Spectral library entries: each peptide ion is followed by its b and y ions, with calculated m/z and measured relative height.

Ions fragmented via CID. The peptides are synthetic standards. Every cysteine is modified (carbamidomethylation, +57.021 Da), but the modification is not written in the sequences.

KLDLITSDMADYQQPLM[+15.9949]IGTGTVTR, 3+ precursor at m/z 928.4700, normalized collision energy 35
<peaks>
[1897.915, 1] (y_17),
[1832.910, 1] (b_16),
[1766.874, 1] (y_16),
[1695.837, 1] (y_15),
[1622.773, 21] (b_14),
[1580.810, 1] (y_14),
[1494.714, 14] (b_13),
[1417.747, 2] (y_13),
[1366.656, 14] (b_12),
[1328.154, 10] (y_24++),
[1289.688, 17] (y_12),
[1271.612, 5] (y_23++),
[1254.622, 15] (b_23++),
[1214.098, 3] (y_22++),
[1205.087, 20] (b_22++),
[1203.593, 18] (b_11),
[1161.630, 100] (y_11),
[1157.556, 5] (y_21++),
[1154.564, 4] (b_21++),
[1126.053, 11] (b_20++),
[1101.014, 13] (y_20++),
[1088.566, 12] (b_10),
[1075.529, 23] (b_19++),
[1064.577, 8] (y_10),
[1050.490, 8] (y_19++),
[1047.018, 49] (b_18++),
[1017.529, 9] (b_9),
[1006.974, 3] (y_18++),
[990.476, 27] (b_17++),
[951.493, 16] (y_9),
[949.461, 6] (y_17++),
[886.488, 13] (b_8),
[860.417, 13] (b_15++),
[848.422, 8] (y_15++),
[811.890, 62] (b_14++),
[804.457, 28] (y_8),
[790.909, 17] (y_14++),
[771.461, 8] (b_7),
[747.861, 13] (b_13++),
[709.377, 7] (y_13++),
[691.373, 60] (y_7),
[684.429, 15] (b_6),
[683.832, 6] (b_12++),
[645.348, 20] (y_12++),
[634.352, 10] (y_6),
[602.300, 3] (b_11++),
[583.381, 13] (b_5),
[581.318, 38] (y_11++),
[533.304, 14] (y_5),
[532.792, 2] (y_10++),
[509.268, 1] (b_9++),
[476.283, 6] (y_4),
[476.250, 6] (y_9++),
[470.297, 4] (b_4),
[386.234, 1] (b_7++),
[375.235, 5] (y_3),
[357.213, 2] (b_3),
[346.190, 1] (y_7++),
[292.194, 2] (b_5++),
[276.167, 2] (y_2),
[267.156, 1] (y_5++)
</peaks>

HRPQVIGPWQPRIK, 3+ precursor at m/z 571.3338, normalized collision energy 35
<peaks>
[1321.774, 1] (y_11),
[1199.643, 1] (b_10),
[1193.715, 1] (y_10),
[1094.647, 6] (y_9),
[1071.585, 4] (b_9),
[981.563, 49] (y_8),
[924.541, 28] (y_7),
[885.505, 1] (b_8),
[827.489, 19] (y_6),
[788.453, 59] (b_7),
[787.968, 5] (y_13++),
[783.444, 16] (b_13++),
[731.431, 60] (b_6),
[726.902, 10] (b_12++),
[709.917, 35] (y_12++),
[661.391, 3] (y_11++),
[648.852, 3] (b_11++),
[641.409, 36] (y_5),
[618.347, 49] (b_5),
[600.325, 52] (b_10++),
[597.361, 3] (y_10++),
[547.827, 25] (y_9++),
[536.296, 25] (b_9++),
[519.279, 21] (b_4),
[513.351, 100] (y_4),
[491.285, 70] (y_8++),
[462.774, 47] (y_7++),
[443.256, 20] (b_8++),
[416.298, 5] (y_3),
[414.248, 6] (y_6++),
[394.730, 36] (b_7++),
[391.220, 2] (b_3),
[366.219, 27] (b_6++),
[321.208, 2] (y_5++),
[309.677, 33] (b_5++),
[294.167, 20] (b_2),
[260.197, 11] (y_2),
[260.143, 11] (b_4++),
[257.179, 3] (y_4++),
[208.653, 1] (y_3++),
[196.114, 1] (b_3++)
</peaks>

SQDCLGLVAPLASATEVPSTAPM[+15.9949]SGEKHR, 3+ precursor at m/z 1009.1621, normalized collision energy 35
<peaks>
[1997.985, 1] (b_20),
[1800.854, 1] (y_17),
[1713.823, 1] (y_16),
[1712.852, 2] (b_17),
[1642.785, 1] (y_15),
[1613.784, 1] (b_16),
[1541.738, 1] (y_14),
[1484.741, 1] (b_15),
[1426.184, 1] (b_28++),
[1412.695, 1] (y_13),
[1383.694, 1] (b_14),
[1357.654, 1] (b_27++),
[1348.181, 2] (y_26++),
[1313.627, 4] (y_12),
[1268.165, 13] (y_25++),
[1225.625, 1] (b_12),
[1154.587, 1] (b_11),
[1129.542, 2] (y_10),
[1126.571, 79] (y_22++),
[1077.036, 100] (y_21++),
[1041.518, 58] (y_20++),
[1028.494, 1] (y_9),
[957.457, 3] (y_8),
[944.451, 11] (b_9),
[936.449, 3] (y_18++),
[900.931, 3] (y_17++),
[873.413, 13] (b_8),
[860.404, 1] (y_7),
[857.415, 3] (y_16++),
[821.896, 1] (y_15++),
[774.345, 7] (b_7),
[771.372, 1] (y_14++),
[713.369, 1] (y_6),
[706.851, 1] (y_13++),
[661.261, 2] (b_6),
[657.317, 6] (y_12++),
[626.337, 1] (y_5),
[604.240, 4] (b_5),
[569.315, 1] (y_4),
[565.275, 1] (y_10++),
[491.155, 1] (b_4),
[479.232, 1] (y_8++),
[440.273, 1] (y_3),
[430.706, 1] (y_7++),
[357.188, 1] (y_6++),
[331.125, 2] (b_3),
[312.178, 1] (y_2),
[285.161, 1] (y_4++)
</peaks>

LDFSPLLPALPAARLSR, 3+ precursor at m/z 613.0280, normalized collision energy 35
<peaks>
[1374.858, 1] (y_13),
[1306.741, 1] (b_13),
[1235.703, 1] (b_12),
[1067.614, 1] (b_10),
[1051.637, 1] (y_10),
[954.584, 1] (y_9),
[954.529, 1] (b_9),
[883.547, 1] (y_8),
[883.492, 1] (b_8),
[862.496, 9] (y_16++),
[831.983, 1] (b_16++),
[804.983, 71] (y_15++),
[788.466, 2] (b_15++),
[786.440, 6] (b_7),
[770.463, 1] (y_7),
[731.924, 31] (b_14++),
[731.449, 26] (y_14++),
[687.933, 100] (y_13++),
[673.410, 2] (y_6),
[673.356, 2] (b_6),
[639.406, 7] (y_12++),
[602.373, 1] (y_5),
[582.864, 10] (y_11++),
[560.271, 1] (b_5),
[531.336, 12] (y_4),
[526.322, 30] (y_10++),
[477.796, 1] (y_9++),
[463.219, 19] (b_4),
[442.277, 1] (y_8++),
[385.735, 1] (y_7++),
[376.187, 6] (b_3),
[375.235, 1] (y_3),
[337.209, 1] (y_6++),
[266.172, 1] (y_4++),
[262.151, 1] (y_2),
[229.118, 7] (b_2),
[188.121, 1] (y_3++),
[175.119, 1] (y_1)
</peaks>

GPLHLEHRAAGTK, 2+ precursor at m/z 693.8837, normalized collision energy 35
<peaks>
[1240.655, 2] (b_12),
[1232.686, 3] (y_11),
[1139.607, 3] (b_11),
[1119.602, 6] (y_10),
[1082.585, 10] (b_10),
[1011.548, 9] (b_9),
[982.543, 32] (y_9),
[940.511, 8] (b_8),
[869.459, 34] (y_8),
[784.410, 10] (b_7),
[740.416, 33] (y_7),
[665.373, 100] (y_12++),
[647.351, 25] (b_6),
[620.831, 20] (b_12++),
[616.847, 12] (y_11++),
[603.357, 14] (y_6),
[570.307, 13] (b_11++),
[560.305, 66] (y_10++),
[541.796, 12] (b_10++),
[518.309, 19] (b_5),
[506.278, 7] (b_9++),
[447.256, 7] (y_5),
[435.233, 1] (y_8++),
[405.224, 9] (b_4),
[376.219, 3] (y_4),
[324.179, 1] (b_6++),
[305.182, 5] (y_3),
[268.166, 1] (b_3),
[248.160, 1] (y_2)
</peaks>

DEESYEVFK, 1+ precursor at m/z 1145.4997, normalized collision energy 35
<peaks>
[1030.473, 100] (y_8),
[999.394, 19] (b_8),
[901.430, 52] (y_7),
[852.326, 53] (b_7),
[772.388, 57] (y_6),
[753.257, 54] (b_6),
[685.356, 19] (y_5),
[624.215, 9] (b_5),
[522.292, 25] (y_4),
[461.151, 19] (b_4),
[393.250, 23] (y_3),
[374.119, 16] (b_3)
</peaks>

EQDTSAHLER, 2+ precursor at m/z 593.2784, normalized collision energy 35
<peaks>
[554.305, 100] (y_4),
[528.757, 38] (y_9++),
[506.223, 3] (b_9++),
[474.183, 4] (b_4),
[464.728, 52] (y_8++),
[441.701, 2] (b_8++),
[417.246, 80] (y_3),
[407.214, 66] (y_7++),
[385.159, 15] (b_7++),
[373.135, 9] (b_3),
[356.690, 10] (y_6++),
[313.174, 1] (y_5++),
[304.162, 42] (y_2),
[258.108, 12] (b_2),
[175.119, 18] (y_1)
</peaks>

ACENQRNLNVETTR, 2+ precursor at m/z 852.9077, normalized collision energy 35
<peaks>
[1530.697, 14] (b_13),
[1429.649, 8] (b_12),
[1328.601, 73] (b_11),
[1199.559, 27] (b_10),
[1102.596, 2] (y_9),
[1100.490, 23] (b_9),
[986.447, 22] (b_8),
[946.495, 59] (y_8),
[873.363, 13] (b_7),
[832.452, 37] (y_7),
[817.389, 8] (y_13++),
[765.852, 1] (b_13++),
[759.320, 21] (b_6),
[737.374, 14] (y_12++),
[719.368, 37] (y_6),
[715.328, 4] (b_12++),
[672.853, 100] (y_11++),
[664.804, 24] (b_11++),
[615.831, 13] (y_10++),
[605.325, 24] (y_5),
[603.219, 4] (b_5),
[600.283, 4] (b_10++),
[551.802, 5] (y_9++),
[550.749, 3] (b_9++),
[506.257, 23] (y_4),
[475.161, 4] (b_4),
[437.185, 1] (b_7++),
[416.730, 1] (y_7++),
[377.214, 39] (y_3),
[361.118, 3] (b_3),
[276.167, 4] (y_2)
</peaks>

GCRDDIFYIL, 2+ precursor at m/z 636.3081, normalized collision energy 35
<peaks>
[1140.514, 2] (b_9),
[1054.557, 1] (y_8),
[1027.430, 18] (b_8),
[898.456, 1] (y_7),
[864.367, 4] (b_7),
[783.429, 3] (y_6),
[717.298, 2] (b_6),
[668.402, 1] (y_5),
[607.797, 24] (y_9++),
[570.761, 100] (b_9++),
[555.318, 4] (y_4),
[514.219, 19] (b_8++),
[489.187, 10] (b_4),
[408.249, 3] (y_3),
[374.160, 1] (b_3),
[359.153, 1] (b_6++),
[245.186, 8] (y_2),
[218.059, 1] (b_2)
</peaks>

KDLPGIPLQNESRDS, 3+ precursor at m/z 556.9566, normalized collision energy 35
<peaks>
[1215.596, 1] (y_11),
[1076.610, 1] (b_10),
[1045.491, 5] (y_9),
[962.567, 3] (b_9),
[948.438, 2] (y_8),
[835.354, 14] (y_7),
[834.508, 8] (b_8),
[782.410, 18] (b_14++),
[770.884, 4] (y_14++),
[724.896, 21] (b_13++),
[721.424, 2] (b_7),
[713.370, 2] (y_13++),
[707.295, 33] (y_6),
[656.828, 38] (y_12++),
[646.846, 4] (b_12++),
[624.372, 92] (b_6),
[608.302, 4] (y_11++),
[603.330, 16] (b_11++),
[593.253, 11] (y_5),
[579.791, 1] (y_10++),
[538.809, 16] (b_10++),
[523.249, 100] (y_9++),
[511.287, 9] (b_5),
[481.787, 26] (b_9++),
[474.723, 1] (y_8++),
[464.210, 21] (y_4),
[454.266, 3] (b_4),
[418.181, 16] (y_7++),
[377.178, 3] (y_3),
[361.216, 11] (b_7++),
[357.213, 19] (b_3),
[354.151, 6] (y_6++),
[312.689, 2] (b_6++),
[297.130, 1] (y_5++),
[256.147, 1] (b_5++),
[244.129, 2] (b_2),
[232.609, 1] (y_4++),
[221.077, 2] (y_2),
[179.110, 1] (b_3++)
</peaks>